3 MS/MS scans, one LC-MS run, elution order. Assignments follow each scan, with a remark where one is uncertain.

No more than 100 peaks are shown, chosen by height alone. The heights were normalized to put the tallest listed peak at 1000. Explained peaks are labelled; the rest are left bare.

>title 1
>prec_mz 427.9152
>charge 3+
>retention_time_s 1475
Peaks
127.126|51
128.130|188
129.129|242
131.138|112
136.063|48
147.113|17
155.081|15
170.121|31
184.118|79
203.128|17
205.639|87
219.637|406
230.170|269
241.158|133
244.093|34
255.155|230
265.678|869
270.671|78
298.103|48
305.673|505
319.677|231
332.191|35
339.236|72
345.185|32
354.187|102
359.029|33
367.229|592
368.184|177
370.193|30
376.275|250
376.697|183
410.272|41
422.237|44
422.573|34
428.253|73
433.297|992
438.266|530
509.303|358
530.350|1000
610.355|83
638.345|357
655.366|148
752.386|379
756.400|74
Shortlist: no confident match

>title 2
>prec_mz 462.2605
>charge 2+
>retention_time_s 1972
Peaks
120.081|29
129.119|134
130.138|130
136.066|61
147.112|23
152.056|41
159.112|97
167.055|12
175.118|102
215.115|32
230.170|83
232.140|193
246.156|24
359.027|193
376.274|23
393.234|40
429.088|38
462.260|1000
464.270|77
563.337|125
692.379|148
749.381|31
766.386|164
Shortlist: unidentified

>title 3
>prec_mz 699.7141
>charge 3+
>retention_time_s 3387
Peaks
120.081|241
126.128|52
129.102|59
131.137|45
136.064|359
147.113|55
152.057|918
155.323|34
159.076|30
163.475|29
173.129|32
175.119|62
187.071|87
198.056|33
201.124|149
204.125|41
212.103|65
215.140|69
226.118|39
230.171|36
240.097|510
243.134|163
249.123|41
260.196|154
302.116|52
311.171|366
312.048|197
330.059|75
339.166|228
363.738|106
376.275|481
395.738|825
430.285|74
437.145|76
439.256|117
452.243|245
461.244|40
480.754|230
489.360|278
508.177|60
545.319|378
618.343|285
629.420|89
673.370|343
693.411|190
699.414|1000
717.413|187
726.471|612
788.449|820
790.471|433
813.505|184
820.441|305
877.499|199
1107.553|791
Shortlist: unidentified

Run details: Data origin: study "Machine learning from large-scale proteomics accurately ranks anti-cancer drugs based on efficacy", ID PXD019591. Species: Homo sapiens. The sample: material: cancer cell line. Digestion protease: trypsin. MS used: Q Exactive Plus.